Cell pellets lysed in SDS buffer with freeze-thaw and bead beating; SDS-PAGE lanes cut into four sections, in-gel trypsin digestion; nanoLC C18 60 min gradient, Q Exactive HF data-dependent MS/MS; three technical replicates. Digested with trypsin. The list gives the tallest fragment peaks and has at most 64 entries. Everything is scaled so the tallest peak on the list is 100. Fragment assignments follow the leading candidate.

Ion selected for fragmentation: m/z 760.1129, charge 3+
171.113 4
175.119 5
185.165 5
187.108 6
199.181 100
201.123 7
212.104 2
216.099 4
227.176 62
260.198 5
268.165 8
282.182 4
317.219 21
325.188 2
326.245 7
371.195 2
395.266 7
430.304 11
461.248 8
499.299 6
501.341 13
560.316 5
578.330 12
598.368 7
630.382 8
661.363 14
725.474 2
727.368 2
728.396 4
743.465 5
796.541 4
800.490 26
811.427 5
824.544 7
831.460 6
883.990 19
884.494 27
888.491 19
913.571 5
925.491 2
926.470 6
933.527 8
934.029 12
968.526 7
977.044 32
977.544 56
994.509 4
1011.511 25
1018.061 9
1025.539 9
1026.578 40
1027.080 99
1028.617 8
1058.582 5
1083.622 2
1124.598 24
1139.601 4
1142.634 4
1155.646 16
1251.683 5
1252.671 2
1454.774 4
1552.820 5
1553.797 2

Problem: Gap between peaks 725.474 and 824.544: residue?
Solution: Here the gap is 99.070, a match for valine (V) with its residue mass of 99.068.

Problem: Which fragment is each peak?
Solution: 260.20 y2 +LK; 317.22 y3 +G; 430.30 y4 +I; 501.34 y5 +A; 630.38 y6 +E; 743.47 y7 +L; 800.49 y8 +G; 913.57 y9 +L; 1142.63 y11 +DN; 1454.77 y14 +PNT; 883.99 y17 2+ +GRV; 933.53 y18 2+ +V; 977.04 y19 2+ +S; 1026.58 y20 2+ +V; 227.18 b2 +LI; 326.25 b3 +V; 725.47 b7; 824.54 b8 +V; 968.53 y19-NH3 2+; 1018.06 y20-NH3 2+; 395.27 b4-H2O; 199.18 a2; 796.54 a8; 171.11 int LG; 187.11 int VS; 212.10 int PN; 216.10 int NT; 371.20 int GLEA; 884.49 y17 2+ isotope; 934.03 y18 2+ isotope; 977.54 y19 2+ isotope

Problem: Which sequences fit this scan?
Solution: LIVSVGRVPNTDNLGLEAIGLK
Probability correct: 0.99

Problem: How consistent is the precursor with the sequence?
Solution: With a calculated m/z of 760.1092, the error comes to +4.9 ppm.

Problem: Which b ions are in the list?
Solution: b2, b3, b7 and b8.